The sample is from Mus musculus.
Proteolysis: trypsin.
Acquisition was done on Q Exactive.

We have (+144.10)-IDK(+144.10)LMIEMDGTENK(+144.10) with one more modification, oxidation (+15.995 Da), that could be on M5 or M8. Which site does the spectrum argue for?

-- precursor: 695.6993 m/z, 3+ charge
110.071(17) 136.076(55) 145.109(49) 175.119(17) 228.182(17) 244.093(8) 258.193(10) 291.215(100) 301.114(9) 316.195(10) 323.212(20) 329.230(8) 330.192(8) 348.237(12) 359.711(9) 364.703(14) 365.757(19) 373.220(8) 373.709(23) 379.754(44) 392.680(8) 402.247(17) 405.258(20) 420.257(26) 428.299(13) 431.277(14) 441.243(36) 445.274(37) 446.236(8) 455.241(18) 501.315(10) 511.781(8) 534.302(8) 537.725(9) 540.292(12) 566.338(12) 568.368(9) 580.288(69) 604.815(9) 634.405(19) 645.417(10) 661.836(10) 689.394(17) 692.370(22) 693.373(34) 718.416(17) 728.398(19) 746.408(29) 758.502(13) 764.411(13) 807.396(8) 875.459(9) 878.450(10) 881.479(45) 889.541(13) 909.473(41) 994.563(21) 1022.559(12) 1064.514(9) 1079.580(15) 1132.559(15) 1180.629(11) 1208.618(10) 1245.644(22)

The modification must be on M8, not on M5, to fit b5++ at 445.274, b7++ at 566.338 and b5+ at 889.541. M8 bears the modification, and the peptide is (+144.10)-IDK(+144.10)LMIEM(+15.99)DGTENK(+144.10).

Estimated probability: 99%
Assignments: {"145.109": "intact tag", "258.193": "b1+", "291.215": "y1+", "323.212": "b3++", "373.220": "b2+", "379.754": "b4++", "405.258": "y2+", "445.274": "b5++", "501.315": "int(DK(+144.10)L)", "534.302": "y3+", "566.338": "b7++", "645.417": "b3+", "692.370": "y5+", "758.502": "b4+", "807.396": "y6+", "889.541": "b5+", "1132.559": "y9-CH4SO+"}